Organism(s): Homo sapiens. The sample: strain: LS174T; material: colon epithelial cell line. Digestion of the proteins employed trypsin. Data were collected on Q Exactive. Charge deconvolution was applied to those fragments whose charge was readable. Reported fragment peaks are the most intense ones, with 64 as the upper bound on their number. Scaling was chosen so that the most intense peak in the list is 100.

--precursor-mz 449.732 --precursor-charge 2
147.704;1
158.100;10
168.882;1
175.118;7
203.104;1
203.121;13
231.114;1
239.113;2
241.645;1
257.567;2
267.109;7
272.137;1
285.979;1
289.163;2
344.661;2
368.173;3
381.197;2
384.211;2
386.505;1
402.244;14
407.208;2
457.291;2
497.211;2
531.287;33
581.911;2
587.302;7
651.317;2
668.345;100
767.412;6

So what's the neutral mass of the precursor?
With 1.00728 as the proton mass, (m/z − 1.00728) × 2 = 897.449 Da.

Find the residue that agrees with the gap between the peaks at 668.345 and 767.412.
The gap amounts to 99.067; the matching residue is valine (V) at residue mass 99.068.

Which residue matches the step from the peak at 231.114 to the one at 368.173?
Measured gap 137.059 versus residue mass 137.059: a match to histidine (H).

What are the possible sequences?
MVHELNR, confident, 99%

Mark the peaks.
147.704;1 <none>
158.100;10 <none>
168.882;1 <none>
175.118;7 <y(1)>
203.104;1 <none>
203.121;13 <a(2)>
231.114;1 <b(2)>
239.113;2 <internal HE-CO>
241.645;1 <none>
257.567;2 <none>
267.109;7 <internal HE>
272.137;1 <y(2)-NH3>
285.979;1 <none>
289.163;2 <y(2)>
344.661;2 <none>
368.173;3 <b(3)>
381.197;2 <none>
384.211;2 <y(6)(2+)>
386.505;1 <none>
402.244;14 <y(3)>
407.208;2 <none>
457.291;2 <none>
497.211;2 <b(4)>
531.287;33 <y(4)>
581.911;2 <none>
587.302;7 <none>
651.317;2 <y(5)-NH3>
668.345;100 <y(5)>
767.412;6 <y(6)>

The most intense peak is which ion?
That's y(5) at m/z 668.345, in other words the last 5 residues (HELNR), charge 1+.